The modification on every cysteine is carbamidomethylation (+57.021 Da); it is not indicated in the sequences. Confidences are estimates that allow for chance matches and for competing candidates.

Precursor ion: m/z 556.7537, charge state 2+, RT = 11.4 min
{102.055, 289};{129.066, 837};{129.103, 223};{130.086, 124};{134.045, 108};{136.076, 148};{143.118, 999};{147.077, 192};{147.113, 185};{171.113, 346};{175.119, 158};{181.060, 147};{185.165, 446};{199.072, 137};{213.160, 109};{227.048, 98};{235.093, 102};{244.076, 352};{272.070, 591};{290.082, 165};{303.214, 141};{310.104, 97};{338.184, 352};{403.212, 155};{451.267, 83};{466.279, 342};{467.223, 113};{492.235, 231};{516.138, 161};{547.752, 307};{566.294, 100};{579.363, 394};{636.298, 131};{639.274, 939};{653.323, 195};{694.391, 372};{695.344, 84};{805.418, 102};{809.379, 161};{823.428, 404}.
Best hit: ECEDIYRK
Confidence in the match: very high
Mods: only the fixed ones
Molecular formula: C46H73N13O17S
Monoisotopic mass: 1111.4968 Da
Precursor error: -3.6 ppm
Backbone bonds with an ion: 7 of 7
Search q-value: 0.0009
Protein match: Fibrinogen beta chain (LOC106590856, A0A1S3QC25)
Protein positions: 236-243
Neutral mass: 1111.493 Da
Order not shown by the fragments: none
Fragment ions:
272.070: b2-H2O
823.428: y6
579.363: y4
694.391: y5
466.279: y3
547.752: precursor-H2O^2+
102.055: a1
492.235: y7^2+
129.103: y1-H2O
147.113: y1
290.082: b2
516.138: b4-H2O
403.212: y6-H2O^2+
136.076: immonium Y
303.214: y2
130.086: y1-NH3
805.418: y6-H2O

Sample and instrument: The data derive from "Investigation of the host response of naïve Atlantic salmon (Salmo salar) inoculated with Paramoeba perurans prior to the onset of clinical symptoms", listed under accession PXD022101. This one is from Salmo salar. Digestion of the proteins employed trypsin. The measurements used Q Exactive as the mass spectrometer and HCD for fragmentation.